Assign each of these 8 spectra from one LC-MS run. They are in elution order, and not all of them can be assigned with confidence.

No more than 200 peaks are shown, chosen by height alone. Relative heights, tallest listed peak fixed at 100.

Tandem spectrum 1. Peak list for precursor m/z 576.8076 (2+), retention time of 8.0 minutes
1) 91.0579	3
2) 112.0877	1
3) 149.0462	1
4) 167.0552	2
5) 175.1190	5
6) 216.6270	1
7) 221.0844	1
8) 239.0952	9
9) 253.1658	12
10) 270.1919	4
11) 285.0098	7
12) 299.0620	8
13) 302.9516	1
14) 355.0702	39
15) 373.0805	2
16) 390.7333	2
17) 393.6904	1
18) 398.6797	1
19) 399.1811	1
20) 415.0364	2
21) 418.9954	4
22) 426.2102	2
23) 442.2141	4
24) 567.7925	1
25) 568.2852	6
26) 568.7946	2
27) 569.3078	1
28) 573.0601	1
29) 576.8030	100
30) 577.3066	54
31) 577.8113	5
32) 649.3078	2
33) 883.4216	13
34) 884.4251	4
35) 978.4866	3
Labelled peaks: 112.09 -> imm(R-NH3), 175.12 -> y1, 253.17 -> b2-NH3, 270.19 -> b2, 393.69 -> y8^2+, 442.21 -> y9^2+, 576.80 -> prec^2+, 577.31 -> prec^2+ iso1, 577.81 -> prec^2+ iso2, 649.31 -> y7, 883.42 -> y9, 884.43 -> y9 iso1, 978.49 -> b10
Matches:
  LRPHGGTAMGR [medium]

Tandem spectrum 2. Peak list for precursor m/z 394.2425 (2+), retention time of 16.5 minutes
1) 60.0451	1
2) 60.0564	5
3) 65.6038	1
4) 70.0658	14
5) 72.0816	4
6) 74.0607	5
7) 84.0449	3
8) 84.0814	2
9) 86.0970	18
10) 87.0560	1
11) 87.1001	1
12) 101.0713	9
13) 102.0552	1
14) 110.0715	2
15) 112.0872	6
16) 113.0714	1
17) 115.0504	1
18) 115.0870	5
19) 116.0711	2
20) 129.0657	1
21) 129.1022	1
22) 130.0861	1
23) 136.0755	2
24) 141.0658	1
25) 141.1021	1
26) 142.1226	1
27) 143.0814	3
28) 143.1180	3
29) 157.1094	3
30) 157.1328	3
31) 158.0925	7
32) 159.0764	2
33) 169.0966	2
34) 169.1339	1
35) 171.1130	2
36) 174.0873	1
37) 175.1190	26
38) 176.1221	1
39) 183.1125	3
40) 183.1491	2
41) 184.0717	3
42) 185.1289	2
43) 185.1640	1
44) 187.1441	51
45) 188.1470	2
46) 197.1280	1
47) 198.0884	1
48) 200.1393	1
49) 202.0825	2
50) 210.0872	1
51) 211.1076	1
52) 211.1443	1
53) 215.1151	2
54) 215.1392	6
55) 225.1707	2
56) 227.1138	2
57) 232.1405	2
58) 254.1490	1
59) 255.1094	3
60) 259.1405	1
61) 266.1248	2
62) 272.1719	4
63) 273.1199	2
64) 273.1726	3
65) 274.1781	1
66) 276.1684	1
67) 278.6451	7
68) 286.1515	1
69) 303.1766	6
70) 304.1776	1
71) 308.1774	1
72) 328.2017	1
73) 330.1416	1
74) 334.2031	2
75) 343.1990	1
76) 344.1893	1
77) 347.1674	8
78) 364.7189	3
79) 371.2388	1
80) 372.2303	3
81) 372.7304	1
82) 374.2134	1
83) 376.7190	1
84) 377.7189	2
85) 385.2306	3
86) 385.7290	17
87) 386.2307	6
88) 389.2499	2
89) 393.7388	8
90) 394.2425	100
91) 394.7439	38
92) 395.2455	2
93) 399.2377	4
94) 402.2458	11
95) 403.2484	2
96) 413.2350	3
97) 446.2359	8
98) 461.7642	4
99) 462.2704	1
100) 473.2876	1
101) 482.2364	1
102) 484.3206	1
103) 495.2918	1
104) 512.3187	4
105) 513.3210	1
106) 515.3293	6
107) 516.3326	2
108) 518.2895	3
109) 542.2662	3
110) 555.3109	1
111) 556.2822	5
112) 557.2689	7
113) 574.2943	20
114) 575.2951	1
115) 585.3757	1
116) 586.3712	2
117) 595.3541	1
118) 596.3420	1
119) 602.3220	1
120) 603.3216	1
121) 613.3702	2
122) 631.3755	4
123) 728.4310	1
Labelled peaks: 74.06 -> imm(T), 84.08 -> imm(K-NH3), 86.10 -> imm(L/I), 87.10 -> imm(L/I) iso1, 112.09 -> imm(R-NH3), 115.09 -> a2, 143.08 -> b2, 157.11 -> y1-H2O, 158.09 -> y1-NH3, 175.12 -> y1, 176.12 -> y1 iso1, 215.12 -> y2-NH3, 232.14 -> y2, 286.15 -> y3-NH3, 303.18 -> y3, 304.18 -> y3 iso1, 372.23 -> b4, 385.73 -> prec-NH3^2+, 386.23 -> prec-NH3^2+ iso1, 394.24 -> prec^2+, 394.74 -> prec^2+ iso1, 395.25 -> prec^2+ iso2, 399.24 -> y4-NH3, 585.38 -> a7, 595.35 -> b7-H2O, 596.34 -> b7-NH3, 613.37 -> b7
Matches:
  AATKLAGR [low]
  KKIDAGR [very low]
The fragments do not clearly separate these candidates.
Looks chimeric with: TIQVGDR [z=2] - 215.14 -> b2, 343.20 -> b3, 347.17 -> y3, 446.24 -> y4, 574.29 -> y5

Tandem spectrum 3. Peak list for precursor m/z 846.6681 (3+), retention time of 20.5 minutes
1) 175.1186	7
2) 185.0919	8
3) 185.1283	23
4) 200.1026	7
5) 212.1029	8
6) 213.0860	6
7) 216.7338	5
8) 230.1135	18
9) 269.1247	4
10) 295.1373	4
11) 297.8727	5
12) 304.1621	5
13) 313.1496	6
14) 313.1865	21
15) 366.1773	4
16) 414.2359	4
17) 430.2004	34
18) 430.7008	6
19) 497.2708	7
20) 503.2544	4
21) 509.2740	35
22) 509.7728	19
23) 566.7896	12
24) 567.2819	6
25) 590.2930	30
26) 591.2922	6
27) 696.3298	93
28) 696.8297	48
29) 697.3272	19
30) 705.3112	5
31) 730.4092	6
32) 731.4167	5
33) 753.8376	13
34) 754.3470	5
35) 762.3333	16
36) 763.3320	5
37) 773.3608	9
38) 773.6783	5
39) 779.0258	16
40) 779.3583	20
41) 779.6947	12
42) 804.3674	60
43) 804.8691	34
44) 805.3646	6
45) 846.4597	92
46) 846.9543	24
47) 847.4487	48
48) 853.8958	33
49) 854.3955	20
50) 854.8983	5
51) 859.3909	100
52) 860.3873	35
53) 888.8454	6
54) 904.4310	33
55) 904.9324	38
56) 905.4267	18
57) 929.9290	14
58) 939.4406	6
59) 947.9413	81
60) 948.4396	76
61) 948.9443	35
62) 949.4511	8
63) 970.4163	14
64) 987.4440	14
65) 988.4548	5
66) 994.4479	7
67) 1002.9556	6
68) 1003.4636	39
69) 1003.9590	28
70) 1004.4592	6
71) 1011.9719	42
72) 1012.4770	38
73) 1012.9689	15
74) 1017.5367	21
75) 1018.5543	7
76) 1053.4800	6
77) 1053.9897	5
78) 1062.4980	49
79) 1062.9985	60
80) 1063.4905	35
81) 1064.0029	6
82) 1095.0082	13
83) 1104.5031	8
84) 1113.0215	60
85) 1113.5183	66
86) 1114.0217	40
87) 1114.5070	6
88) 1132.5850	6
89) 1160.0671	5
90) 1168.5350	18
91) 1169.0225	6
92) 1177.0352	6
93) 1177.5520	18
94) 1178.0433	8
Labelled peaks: none made
Matches: no peptide assigned

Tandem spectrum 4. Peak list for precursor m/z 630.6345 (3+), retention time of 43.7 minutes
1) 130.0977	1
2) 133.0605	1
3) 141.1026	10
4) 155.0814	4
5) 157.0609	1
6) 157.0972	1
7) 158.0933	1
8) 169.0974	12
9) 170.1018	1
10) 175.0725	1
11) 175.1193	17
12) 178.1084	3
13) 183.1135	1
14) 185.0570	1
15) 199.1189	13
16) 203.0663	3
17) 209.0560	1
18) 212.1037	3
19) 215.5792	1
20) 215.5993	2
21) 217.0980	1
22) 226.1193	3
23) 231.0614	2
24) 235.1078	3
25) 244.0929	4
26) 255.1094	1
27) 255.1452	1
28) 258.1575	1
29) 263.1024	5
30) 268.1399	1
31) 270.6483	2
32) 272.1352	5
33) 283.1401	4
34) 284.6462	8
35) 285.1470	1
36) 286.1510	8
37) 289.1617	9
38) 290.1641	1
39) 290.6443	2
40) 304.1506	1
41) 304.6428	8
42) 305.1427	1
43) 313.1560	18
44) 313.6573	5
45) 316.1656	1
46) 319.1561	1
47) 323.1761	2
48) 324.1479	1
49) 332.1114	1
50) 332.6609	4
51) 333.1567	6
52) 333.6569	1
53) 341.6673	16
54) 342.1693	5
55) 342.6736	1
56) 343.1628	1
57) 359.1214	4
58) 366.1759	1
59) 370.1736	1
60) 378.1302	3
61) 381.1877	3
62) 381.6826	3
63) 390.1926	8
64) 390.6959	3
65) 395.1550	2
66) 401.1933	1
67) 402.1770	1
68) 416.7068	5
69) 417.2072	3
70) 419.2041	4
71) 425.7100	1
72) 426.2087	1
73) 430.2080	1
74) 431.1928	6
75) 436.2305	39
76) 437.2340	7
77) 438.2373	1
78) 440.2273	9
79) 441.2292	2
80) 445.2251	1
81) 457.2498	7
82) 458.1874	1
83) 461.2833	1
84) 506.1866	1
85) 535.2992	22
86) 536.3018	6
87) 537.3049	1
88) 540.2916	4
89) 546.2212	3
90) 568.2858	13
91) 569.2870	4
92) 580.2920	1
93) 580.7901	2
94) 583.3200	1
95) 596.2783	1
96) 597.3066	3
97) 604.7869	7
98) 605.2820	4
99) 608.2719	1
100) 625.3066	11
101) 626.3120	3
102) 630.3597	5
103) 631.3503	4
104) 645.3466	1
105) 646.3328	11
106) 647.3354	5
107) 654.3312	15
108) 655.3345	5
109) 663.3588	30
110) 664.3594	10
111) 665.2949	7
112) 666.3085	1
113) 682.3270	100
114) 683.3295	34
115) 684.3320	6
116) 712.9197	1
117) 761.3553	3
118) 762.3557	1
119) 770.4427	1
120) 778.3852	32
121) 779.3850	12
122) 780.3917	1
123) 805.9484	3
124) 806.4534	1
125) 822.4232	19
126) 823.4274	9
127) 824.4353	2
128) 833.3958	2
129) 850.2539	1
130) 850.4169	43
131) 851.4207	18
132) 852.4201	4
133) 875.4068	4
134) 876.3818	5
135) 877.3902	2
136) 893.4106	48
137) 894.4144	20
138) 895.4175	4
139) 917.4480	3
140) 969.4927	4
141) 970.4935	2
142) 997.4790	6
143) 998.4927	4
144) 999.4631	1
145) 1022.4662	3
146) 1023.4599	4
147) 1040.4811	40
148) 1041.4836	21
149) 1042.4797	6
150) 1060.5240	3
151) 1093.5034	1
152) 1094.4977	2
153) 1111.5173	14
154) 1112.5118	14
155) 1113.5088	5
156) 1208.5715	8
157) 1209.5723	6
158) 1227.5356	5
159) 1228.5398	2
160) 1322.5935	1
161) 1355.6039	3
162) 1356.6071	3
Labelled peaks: none made
Matches: no confident match

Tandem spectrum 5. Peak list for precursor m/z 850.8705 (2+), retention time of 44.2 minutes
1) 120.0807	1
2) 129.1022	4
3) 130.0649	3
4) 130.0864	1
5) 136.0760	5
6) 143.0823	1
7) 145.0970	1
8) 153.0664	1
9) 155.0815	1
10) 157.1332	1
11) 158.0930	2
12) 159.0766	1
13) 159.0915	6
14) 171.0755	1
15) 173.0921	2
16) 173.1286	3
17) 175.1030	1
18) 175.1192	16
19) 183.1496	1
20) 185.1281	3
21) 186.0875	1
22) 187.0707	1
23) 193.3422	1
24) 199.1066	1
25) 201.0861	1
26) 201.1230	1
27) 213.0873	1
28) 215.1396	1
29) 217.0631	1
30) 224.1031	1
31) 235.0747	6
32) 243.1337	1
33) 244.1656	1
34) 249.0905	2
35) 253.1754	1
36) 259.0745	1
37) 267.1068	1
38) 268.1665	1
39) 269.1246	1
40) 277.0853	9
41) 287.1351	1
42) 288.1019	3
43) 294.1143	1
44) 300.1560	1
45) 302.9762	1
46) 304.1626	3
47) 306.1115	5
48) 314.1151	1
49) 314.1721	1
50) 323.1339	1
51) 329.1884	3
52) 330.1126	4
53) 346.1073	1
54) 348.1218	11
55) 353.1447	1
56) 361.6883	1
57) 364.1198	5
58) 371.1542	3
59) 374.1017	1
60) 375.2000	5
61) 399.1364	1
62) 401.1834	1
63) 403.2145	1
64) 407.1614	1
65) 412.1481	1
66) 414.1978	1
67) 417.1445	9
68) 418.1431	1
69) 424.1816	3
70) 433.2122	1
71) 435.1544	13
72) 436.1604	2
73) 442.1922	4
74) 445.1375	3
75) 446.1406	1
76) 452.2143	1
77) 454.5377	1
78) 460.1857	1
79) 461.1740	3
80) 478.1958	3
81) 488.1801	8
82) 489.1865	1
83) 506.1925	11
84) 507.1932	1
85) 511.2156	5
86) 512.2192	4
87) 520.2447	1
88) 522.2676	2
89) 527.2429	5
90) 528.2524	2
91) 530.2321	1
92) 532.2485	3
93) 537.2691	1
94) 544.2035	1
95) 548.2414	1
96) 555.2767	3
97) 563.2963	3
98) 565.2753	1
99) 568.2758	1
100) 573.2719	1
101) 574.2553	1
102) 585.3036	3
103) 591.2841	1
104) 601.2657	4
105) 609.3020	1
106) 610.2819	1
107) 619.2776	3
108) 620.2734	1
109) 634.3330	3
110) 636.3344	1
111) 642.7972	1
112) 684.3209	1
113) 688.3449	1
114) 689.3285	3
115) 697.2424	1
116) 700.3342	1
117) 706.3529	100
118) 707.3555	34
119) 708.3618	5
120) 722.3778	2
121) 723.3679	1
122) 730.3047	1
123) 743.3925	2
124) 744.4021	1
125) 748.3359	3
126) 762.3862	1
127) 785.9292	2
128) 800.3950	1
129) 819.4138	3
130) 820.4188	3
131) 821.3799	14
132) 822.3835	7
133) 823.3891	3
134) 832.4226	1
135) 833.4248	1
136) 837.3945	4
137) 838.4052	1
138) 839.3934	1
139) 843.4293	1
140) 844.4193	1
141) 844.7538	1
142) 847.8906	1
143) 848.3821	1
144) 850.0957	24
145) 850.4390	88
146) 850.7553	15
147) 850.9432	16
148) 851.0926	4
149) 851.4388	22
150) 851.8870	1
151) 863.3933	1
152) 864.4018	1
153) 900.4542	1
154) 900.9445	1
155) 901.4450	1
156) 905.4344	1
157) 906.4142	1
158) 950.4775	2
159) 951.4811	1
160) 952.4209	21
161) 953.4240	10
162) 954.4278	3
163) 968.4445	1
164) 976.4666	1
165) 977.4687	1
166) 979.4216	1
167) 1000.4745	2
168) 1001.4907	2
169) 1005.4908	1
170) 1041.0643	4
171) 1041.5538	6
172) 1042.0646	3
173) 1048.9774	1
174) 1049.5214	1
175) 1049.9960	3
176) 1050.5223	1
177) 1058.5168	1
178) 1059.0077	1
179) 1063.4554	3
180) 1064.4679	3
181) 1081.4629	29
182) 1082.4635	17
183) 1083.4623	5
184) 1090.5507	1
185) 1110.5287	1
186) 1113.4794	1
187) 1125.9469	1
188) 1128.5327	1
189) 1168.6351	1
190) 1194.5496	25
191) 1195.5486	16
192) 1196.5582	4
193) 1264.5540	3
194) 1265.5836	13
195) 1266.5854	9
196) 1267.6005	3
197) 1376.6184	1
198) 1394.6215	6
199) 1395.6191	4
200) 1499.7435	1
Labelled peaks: none made
Matches: no peptide assigned

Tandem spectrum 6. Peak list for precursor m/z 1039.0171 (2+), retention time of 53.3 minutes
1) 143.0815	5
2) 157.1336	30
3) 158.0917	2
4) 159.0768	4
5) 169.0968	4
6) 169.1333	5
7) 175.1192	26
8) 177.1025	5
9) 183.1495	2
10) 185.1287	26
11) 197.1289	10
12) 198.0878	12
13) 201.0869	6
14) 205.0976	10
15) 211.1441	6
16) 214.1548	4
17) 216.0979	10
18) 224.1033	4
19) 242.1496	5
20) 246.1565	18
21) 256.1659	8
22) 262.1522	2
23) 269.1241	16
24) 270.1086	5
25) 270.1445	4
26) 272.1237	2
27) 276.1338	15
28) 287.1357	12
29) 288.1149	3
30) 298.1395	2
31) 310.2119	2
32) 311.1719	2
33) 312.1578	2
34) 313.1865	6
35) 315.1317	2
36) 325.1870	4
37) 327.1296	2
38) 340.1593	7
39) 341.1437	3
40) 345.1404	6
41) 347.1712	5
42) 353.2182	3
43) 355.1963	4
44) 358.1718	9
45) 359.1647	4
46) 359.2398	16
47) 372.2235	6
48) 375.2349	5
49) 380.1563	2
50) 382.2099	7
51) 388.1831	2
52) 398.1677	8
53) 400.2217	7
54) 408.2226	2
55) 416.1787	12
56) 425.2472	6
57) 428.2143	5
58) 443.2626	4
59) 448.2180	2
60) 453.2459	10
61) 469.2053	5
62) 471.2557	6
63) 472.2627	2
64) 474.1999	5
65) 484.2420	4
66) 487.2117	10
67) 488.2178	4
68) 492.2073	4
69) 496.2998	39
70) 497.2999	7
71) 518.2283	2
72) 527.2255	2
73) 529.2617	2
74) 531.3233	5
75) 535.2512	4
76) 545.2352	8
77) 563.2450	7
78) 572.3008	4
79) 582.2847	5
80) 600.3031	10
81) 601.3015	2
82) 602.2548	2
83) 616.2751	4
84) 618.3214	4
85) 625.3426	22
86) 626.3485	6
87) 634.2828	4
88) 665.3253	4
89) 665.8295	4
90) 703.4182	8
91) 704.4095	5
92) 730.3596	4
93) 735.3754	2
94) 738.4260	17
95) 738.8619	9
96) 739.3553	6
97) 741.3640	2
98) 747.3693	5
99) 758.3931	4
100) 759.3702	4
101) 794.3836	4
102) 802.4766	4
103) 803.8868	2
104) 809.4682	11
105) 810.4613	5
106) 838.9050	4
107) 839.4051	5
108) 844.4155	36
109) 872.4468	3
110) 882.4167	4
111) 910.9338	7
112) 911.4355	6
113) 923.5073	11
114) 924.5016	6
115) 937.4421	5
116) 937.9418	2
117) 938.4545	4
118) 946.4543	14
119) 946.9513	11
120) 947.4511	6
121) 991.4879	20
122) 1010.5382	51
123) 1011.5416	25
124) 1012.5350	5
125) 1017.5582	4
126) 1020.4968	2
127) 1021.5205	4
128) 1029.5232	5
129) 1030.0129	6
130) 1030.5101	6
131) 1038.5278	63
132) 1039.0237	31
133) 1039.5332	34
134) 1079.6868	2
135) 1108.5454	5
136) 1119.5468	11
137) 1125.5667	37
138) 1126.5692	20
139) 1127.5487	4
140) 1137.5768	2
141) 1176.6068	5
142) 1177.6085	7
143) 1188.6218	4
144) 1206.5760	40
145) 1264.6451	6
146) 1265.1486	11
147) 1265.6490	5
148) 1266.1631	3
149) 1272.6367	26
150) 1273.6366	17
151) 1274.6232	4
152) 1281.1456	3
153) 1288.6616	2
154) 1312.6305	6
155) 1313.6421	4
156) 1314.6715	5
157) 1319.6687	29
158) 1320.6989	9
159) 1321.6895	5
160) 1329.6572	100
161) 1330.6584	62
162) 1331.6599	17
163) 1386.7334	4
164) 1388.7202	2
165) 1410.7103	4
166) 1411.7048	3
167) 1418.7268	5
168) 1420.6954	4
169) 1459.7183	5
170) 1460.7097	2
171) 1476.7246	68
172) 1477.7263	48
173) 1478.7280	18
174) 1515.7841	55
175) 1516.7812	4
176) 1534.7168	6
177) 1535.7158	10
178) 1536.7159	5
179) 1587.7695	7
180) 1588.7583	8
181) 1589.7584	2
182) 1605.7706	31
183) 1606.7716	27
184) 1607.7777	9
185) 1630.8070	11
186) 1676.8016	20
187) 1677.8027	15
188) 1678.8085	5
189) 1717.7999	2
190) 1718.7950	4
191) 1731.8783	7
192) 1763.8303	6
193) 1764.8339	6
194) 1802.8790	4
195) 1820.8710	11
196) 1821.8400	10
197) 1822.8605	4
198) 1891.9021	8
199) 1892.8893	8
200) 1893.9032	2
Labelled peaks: none made
Matches: unknown
Several fragments fit a peptide of similar m/z: GFAATDPVLSQFPEQDTVR [z=2] - 175.12 -> y1, 205.10 -> b2, 276.13 -> b3, 347.17 -> b4, 375.23 -> y3, 448.22 -> b5, 563.25 -> b6, 618.32 -> y5, 759.37 -> b8, 844.42 -> y7, 872.45 -> b9, 991.49 -> y8, 1119.55 -> y9, 1206.58 -> y10, 1331.66 -> b13, 1418.73 -> y12, 1460.71 -> b14, 1515.78 -> y13, 1588.76 -> b15, 1630.81 -> y14

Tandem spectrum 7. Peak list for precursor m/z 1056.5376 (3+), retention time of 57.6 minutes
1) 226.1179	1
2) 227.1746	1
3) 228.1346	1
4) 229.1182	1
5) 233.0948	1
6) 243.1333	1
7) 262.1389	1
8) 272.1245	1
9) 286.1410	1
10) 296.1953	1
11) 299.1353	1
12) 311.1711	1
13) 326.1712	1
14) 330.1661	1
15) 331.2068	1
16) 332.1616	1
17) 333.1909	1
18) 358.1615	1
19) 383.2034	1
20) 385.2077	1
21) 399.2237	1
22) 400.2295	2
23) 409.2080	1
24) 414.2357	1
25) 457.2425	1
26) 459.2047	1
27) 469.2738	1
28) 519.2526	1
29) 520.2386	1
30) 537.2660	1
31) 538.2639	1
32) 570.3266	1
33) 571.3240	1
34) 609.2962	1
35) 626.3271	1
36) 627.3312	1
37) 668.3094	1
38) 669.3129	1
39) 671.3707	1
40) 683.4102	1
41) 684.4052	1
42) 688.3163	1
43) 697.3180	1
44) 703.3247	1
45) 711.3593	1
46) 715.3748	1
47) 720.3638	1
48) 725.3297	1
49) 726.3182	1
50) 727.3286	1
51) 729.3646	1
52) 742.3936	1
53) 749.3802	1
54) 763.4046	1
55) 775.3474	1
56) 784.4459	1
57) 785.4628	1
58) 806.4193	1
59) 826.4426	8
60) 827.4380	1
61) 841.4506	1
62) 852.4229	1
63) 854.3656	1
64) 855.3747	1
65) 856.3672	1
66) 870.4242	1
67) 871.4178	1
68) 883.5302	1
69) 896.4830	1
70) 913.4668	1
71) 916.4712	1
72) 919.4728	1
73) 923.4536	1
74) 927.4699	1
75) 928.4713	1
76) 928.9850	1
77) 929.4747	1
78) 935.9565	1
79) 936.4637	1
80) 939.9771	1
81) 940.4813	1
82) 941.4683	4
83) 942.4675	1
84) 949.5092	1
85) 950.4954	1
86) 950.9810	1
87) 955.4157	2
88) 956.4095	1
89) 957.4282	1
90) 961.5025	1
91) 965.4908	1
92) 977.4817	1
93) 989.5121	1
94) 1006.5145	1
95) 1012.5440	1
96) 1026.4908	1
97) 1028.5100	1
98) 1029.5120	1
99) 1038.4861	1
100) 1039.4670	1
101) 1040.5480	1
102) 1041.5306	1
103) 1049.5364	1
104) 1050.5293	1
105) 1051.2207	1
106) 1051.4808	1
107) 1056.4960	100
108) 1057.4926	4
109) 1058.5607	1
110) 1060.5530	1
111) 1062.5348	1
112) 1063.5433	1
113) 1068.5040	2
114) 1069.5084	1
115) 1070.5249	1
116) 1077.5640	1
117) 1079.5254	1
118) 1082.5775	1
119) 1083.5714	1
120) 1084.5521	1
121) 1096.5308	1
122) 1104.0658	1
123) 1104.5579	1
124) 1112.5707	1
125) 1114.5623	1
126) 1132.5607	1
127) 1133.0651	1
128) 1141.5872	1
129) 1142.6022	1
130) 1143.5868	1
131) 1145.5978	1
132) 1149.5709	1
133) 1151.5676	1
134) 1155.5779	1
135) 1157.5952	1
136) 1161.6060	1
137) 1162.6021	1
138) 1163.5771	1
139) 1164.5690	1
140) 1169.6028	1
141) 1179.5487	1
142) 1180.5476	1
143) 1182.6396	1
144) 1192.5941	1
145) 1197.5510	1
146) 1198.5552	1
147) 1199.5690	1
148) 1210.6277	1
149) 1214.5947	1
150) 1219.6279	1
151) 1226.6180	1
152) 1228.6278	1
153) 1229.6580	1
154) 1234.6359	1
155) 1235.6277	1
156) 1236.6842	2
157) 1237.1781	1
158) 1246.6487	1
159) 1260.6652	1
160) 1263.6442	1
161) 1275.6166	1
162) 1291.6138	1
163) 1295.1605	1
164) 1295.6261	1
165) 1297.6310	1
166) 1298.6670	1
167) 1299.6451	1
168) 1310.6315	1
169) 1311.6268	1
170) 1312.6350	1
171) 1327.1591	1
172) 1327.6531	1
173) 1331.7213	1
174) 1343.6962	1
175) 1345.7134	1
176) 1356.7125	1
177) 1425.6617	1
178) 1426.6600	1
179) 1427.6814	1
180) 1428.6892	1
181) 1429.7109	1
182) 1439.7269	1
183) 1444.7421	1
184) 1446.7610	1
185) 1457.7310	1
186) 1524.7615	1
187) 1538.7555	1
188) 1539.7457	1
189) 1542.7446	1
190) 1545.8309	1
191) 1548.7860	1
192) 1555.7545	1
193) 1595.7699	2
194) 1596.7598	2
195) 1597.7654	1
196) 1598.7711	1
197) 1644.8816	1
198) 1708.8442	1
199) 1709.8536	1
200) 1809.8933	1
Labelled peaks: none made
Matches: unassigned

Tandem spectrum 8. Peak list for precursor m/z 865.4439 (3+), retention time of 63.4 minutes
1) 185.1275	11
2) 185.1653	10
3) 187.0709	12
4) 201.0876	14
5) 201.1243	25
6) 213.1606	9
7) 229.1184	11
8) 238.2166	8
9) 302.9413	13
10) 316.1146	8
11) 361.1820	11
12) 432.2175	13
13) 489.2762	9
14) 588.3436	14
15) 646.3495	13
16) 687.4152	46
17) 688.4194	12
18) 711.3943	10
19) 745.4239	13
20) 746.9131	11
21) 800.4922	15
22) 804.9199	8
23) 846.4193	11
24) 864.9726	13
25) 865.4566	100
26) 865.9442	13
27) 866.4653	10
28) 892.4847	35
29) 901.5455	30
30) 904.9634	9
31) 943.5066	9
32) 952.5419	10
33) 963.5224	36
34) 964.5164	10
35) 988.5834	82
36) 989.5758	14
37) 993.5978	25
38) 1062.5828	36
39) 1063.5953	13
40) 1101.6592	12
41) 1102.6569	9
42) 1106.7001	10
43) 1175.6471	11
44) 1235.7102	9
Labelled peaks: none made
Matches: none found

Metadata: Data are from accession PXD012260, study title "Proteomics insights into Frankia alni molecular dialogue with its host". This one is from Frankia alni ACN14a. Conditions of this sample: strain: ACN14a. Protease for the digest: trypsin. The instrument was Q Exactive.